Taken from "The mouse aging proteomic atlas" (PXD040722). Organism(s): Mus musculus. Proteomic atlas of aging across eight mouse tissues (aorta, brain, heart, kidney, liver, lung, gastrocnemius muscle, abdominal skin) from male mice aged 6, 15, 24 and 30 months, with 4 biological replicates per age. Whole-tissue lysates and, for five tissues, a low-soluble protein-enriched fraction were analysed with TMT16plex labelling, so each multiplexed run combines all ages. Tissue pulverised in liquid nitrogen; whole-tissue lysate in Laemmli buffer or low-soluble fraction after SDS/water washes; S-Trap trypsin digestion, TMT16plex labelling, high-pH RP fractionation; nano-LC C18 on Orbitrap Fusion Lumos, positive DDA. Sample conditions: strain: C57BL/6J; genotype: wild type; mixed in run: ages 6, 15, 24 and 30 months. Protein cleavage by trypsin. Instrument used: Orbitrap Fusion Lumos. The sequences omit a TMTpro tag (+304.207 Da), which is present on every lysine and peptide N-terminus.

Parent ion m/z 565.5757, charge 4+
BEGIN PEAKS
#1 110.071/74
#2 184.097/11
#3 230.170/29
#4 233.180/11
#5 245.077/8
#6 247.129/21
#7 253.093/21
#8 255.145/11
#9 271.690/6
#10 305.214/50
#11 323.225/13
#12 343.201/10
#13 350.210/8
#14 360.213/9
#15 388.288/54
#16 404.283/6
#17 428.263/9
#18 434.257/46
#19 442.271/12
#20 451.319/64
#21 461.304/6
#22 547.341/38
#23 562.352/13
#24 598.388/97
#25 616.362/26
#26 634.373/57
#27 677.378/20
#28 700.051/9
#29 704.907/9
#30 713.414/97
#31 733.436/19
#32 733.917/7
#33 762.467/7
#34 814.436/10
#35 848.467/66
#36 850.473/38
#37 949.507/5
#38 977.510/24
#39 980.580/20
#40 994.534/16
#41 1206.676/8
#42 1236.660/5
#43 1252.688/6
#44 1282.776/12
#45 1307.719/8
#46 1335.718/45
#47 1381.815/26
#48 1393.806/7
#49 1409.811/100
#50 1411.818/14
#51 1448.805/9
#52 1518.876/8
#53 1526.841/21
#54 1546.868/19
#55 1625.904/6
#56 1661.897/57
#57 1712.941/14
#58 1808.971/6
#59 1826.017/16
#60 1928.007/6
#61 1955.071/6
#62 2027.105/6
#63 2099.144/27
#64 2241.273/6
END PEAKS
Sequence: EISVDEKHDFK (secure)
Mods: only the fixed ones
Elemental formula: C83[13C]21H166N18[15N]6O30
Theoretical neutral mass: 2258.2728 Da
Precursor error: +0.4 ppm
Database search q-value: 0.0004
Source protein: Myomesin-1 (Myom1, Q62234)
Position in protein: 1379-1389
Residues whose order the peaks leave open: none
Labelled peaks:
BEGIN PEAKS
#1 110.071/74 (imm H)
#2 184.097/11 (?)
#3 230.170/29 (?)
#4 233.180/11 (?)
#5 245.077/8 (int. DE)
#6 247.129/21 (?)
#7 253.093/21 (int. HD)
#8 255.145/11 (?)
#9 271.690/6 (?)
#10 305.214/50 (tag ion)
#11 323.225/13 (?)
#12 343.201/10 (?)
#13 350.210/8 (?)
#14 360.213/9 (?)
#15 388.288/54 (?)
#16 404.283/6 (?)
#17 428.263/9 (y5^3+)
#18 434.257/46 (b1)
#19 442.271/12 (?)
#20 451.319/64 (y1)
#21 461.304/6 (?)
#22 547.341/38 (b2)
#23 562.352/13 (int. EK)
#24 598.388/97 (y2)
#25 616.362/26 (b3-H2O)
#26 634.373/57 (b3)
#27 677.378/20 (int. DEK)
#28 700.051/9 (?)
#29 704.907/9 (?)
#30 713.414/97 (y3)
#31 733.436/19 (b4)
#32 733.917/7 (?)
#33 762.467/7 (?)
#34 814.436/10 (int. DEKH)
#35 848.467/66 (b5)
#36 850.473/38 (y4)
#37 949.507/5 (?)
#38 977.510/24 (b6)
#39 980.580/20 (?)
#40 994.534/16 (?)
#41 1206.676/8 (?)
#42 1236.660/5 (?)
#43 1252.688/6 (?)
#44 1282.776/12 (y5)
#45 1307.719/8 (?)
#46 1335.718/45 (?)
#47 1381.815/26 (a7)
#48 1393.806/7 (y6-H2O)
#49 1409.811/100 (b7)
#50 1411.818/14 (y6)
#51 1448.805/9 (?)
#52 1518.876/8 (a8)
#53 1526.841/21 (y7)
#54 1546.868/19 (b8)
#55 1625.904/6 (y8)
#56 1661.897/57 (b9)
#57 1712.941/14 (y9)
#58 1808.971/6 (b10)
#59 1826.017/16 (y10)
#60 1928.007/6 (?)
#61 1955.071/6 (?)
#62 2027.105/6 (?)
#63 2099.144/27 (?)
#64 2241.273/6 (?)
END PEAKS